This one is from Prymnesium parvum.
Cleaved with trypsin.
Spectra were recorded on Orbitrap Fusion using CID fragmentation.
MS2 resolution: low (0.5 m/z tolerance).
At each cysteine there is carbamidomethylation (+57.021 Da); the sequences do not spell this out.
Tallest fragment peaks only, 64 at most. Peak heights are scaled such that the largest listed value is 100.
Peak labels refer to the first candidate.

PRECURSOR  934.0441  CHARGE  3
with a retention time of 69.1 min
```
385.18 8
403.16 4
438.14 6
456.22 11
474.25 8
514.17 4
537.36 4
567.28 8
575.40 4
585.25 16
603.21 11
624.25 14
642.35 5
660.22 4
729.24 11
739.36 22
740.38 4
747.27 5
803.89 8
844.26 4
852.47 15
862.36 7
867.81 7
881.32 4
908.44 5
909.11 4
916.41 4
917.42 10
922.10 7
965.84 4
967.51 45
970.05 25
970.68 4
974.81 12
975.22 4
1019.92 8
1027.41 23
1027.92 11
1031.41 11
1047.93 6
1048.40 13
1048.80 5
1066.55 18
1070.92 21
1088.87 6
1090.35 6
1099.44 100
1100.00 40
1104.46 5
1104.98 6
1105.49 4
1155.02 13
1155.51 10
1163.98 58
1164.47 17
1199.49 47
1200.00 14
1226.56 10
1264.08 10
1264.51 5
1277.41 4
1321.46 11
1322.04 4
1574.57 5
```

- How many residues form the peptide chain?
  Length: 27 residues.

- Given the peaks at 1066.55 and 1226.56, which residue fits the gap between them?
  The distance between the peaks is 160.01, which fits the residue mass of cysteine (C) with carbamidomethylation, 160.03.

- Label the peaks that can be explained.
  537.36 is y5; 624.25 is y6; 739.36 is y7; 852.47 is y8; 967.51 is y9; 1066.55 is y10; 1226.56 is y11; 803.89 is y15 2+; 970.05 is y18 2+; 1027.41 is y19 2+; 1070.92 is y20 2+; 1099.44 is y21 2+; 1163.98 is y22 2+; 1199.49 is y23 2+; 1264.08 is y24 2+; 1321.46 is y25 2+; 403.16 is b4; 474.25 is b5; 603.21 is b6; 660.22 is b7; 747.27 is b8; 862.36 is b9; 1574.57 is b16; 917.42 is b18 2+; 974.81 is b19 2+; 1031.41 is b20 2+; 1088.87 is b21 2+; 1155.02 is y22-H2O 2+; 385.18 is b4-H2O; 456.22 is b5-H2O; 585.25 is b6-H2O; 642.35 is b7-H2O; 729.24 is b8-H2O; 844.26 is b9-H2O; 1048.40 is b11-H2O; 908.44 is b18-H2O 2+; 740.38 is y7 13C

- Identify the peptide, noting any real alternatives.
  GTDEAEGSDGFQHGGECVDIDSASMTK [firm]